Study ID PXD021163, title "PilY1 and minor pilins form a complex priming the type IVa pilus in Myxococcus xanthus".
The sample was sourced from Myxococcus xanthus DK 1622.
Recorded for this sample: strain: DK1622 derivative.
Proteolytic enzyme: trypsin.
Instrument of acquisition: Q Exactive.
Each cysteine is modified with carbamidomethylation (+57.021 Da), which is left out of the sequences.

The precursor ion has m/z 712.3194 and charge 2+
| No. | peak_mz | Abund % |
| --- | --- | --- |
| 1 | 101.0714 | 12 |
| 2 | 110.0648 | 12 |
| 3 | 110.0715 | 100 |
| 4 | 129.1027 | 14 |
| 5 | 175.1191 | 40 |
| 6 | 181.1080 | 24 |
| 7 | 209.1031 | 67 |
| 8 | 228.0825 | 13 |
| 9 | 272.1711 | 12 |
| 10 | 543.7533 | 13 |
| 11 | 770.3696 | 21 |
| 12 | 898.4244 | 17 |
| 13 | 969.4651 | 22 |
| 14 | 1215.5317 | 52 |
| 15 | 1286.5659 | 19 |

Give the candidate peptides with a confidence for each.
HADMAQGHVNMGR
Estimated confidence: 99%

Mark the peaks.
* 175.1191 = y1
* 770.3696 = y7
* 898.4244 = y8
* 969.4651 = y9
* 1215.5317 = y11
* 1286.5659 = y12
* 209.1031 = b2
* 181.1080 = a2
* 101.0714 = immonium Q
* 110.0715 = immonium H

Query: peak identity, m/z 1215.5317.
The peak at m/z 1215.5317 is y11: the last 11 residues (DMAQGHVNMGR), charge 1+.

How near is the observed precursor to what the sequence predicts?
We calculate m/z 712.3195, so the error is -0.2 ppm.

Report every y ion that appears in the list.
y1, y7, y8, y9, y11 and y12.